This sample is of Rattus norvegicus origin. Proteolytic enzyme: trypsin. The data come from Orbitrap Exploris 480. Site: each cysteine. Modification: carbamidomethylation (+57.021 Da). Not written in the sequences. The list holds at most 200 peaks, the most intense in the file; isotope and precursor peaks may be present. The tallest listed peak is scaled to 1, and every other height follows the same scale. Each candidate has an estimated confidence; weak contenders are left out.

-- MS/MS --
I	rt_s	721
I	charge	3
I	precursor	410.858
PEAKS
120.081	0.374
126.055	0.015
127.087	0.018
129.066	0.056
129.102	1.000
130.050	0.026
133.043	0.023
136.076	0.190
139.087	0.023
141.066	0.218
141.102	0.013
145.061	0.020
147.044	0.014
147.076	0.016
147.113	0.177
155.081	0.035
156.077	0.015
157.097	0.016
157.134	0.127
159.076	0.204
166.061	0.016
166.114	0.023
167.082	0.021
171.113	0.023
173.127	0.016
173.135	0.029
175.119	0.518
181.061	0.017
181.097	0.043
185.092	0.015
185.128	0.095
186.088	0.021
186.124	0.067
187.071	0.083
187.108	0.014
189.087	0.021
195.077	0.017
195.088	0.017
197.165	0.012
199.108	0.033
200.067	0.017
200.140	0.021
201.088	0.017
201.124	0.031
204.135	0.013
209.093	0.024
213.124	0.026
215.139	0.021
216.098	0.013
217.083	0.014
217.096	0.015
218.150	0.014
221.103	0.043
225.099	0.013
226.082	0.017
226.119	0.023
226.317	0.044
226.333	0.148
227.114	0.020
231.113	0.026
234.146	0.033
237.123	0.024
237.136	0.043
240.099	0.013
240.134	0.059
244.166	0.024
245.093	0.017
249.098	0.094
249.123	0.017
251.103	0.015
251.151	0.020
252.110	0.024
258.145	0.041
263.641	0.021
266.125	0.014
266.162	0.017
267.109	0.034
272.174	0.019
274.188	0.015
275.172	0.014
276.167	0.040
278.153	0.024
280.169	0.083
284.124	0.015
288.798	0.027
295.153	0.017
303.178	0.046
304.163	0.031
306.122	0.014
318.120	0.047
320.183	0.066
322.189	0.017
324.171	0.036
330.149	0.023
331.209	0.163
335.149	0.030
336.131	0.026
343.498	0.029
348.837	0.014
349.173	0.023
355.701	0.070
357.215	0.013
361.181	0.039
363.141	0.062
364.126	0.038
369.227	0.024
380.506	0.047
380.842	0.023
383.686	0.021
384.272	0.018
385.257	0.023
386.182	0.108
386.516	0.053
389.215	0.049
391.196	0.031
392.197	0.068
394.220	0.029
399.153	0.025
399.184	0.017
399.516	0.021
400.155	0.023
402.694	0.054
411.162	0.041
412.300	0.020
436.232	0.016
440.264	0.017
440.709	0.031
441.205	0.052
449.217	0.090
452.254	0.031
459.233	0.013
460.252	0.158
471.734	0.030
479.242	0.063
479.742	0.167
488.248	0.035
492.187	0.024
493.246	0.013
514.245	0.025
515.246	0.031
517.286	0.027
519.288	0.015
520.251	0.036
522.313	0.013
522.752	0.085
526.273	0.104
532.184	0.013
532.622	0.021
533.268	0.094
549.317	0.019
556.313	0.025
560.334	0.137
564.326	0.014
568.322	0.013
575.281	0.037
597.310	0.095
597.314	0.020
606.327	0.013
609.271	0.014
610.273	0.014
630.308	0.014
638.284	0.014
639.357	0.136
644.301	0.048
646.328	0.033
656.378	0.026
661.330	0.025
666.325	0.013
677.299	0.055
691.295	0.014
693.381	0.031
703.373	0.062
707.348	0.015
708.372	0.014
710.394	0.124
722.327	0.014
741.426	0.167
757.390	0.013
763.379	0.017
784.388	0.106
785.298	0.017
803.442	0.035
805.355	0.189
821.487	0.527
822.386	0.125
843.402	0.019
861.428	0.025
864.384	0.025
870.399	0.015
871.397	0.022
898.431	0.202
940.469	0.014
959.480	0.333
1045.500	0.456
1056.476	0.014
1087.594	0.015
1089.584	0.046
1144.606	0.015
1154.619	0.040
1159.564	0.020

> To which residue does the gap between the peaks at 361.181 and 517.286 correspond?
The two peaks differ by 156.105; this matches arginine (R), residue mass 156.101.

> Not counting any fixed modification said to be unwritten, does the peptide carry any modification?
None to report.

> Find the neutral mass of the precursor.
Neutral mass = 3 × (m/z − 1.00728) = 1229.552 Da.

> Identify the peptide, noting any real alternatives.
GEFNHERGER [confident]

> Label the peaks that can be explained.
{"175.119": "y1", "120.081": "F immonium", "159.076": "a2", "449.217": "y7^2", "522.752": "y8^2", "187.071": "b2", "392.197": "y6^2", "181.097": "y3^2", "361.181": "y3", "646.328": "y5", "304.163": "y2", "440.709": "y7-17^2", "517.286": "y4", "514.245": "y8-17^2", "383.686": "y6-17^2", "348.837": "y8^3"}